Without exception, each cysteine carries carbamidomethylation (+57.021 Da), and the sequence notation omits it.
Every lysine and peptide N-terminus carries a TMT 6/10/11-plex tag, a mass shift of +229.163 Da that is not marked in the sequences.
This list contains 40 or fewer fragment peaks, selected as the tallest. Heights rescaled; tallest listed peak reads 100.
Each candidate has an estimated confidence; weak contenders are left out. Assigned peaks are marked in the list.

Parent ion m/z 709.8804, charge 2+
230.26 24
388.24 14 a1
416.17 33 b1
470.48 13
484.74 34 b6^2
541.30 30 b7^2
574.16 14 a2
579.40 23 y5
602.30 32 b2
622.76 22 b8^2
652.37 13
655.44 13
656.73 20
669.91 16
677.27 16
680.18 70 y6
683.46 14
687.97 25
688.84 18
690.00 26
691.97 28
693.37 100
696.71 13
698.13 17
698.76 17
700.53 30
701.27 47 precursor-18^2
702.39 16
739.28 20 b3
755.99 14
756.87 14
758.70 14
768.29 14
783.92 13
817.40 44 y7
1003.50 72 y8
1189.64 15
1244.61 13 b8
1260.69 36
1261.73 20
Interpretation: WWHTGALYR, probability 99%
Molecular formula: C66[13C]4H96N17[15N]O14
Monoisotopic mass: 1417.7458 Da
Precursor mass error: +0.3 ppm
Explained intensity: 46%
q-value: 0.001
Measured neutral mass: 1417.746 Da

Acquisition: The origin of the sample is Homo sapiens. Paired high grade serous ovarian cancer cell lines taken from three patients before and after acquiring platinum resistance were treated with carboplatin (8 and 24 hours) or vehicle, in biological triplicate, and profiled by multiomics to find pathways linked to resistance. These runs are the acetylome of the cell lines, multiplexed as six TMT-10plex groups, each with a pooled bridge channel. Sample details: material: cells; health: high grade serous ovarian cancer; extract: acetyl-lysine peptide enrichment (acetylome); multiplexed conditions: cell line pairs (platinum-sensitive and resistant), carboplatin 8 h, 24 h or vehicle, plus bridge channel. Protein cleavage by trypsin. MS/MS on Orbitrap Fusion, fragmentation by CID. Fragment masses are of low resolution, good to about 0.5 m/z.